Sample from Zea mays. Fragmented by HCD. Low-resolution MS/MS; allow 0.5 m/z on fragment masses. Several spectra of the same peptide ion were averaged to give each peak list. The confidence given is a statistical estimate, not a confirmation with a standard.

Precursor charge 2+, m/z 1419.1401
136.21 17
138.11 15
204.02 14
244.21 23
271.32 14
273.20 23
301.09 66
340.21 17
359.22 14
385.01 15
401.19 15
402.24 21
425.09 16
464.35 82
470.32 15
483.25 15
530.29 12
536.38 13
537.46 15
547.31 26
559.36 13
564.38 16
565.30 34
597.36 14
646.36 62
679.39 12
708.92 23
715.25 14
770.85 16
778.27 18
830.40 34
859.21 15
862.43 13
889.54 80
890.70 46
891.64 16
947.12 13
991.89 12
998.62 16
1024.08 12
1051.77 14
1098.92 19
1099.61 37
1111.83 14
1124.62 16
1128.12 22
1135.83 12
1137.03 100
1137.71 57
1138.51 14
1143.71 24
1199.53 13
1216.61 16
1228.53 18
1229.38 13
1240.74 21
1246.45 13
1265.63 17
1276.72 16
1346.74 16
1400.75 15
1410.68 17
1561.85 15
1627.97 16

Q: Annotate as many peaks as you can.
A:
* 244.21 = y2 +PK
* 402.24 = y4 +SA
* 646.36 = y6 +PF
* 862.43 = y8 +SE
* 1199.53 = y11 +SSY
* 1346.74 = y12 +F
* 1561.85 = y15 +SGA
* 1137.03 = y22++
* 301.09 = b2 +YH
* 464.35 = b3 +Y
* 565.30 = b4 +T
* 830.40 = b7 +PPA
* 998.62 = b9 +PA
* 1276.72 = b11 +YD
* 947.12 = y18-H2O++
* 547.31 = b4-H2O
* 273.20 = a2

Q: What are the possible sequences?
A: YHYTPPAPAYDSGAFSSYSEPFSAPK
Certainty: 99%

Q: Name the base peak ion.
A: The ion y22++ gives the peak at m/z 1137.03; it corresponds to the last 22 residues (PPAPAYDSGAFSSYSEPFSAPK), charge 2+.

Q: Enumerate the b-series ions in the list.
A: b2, b3, b4, b7, b9 and b11.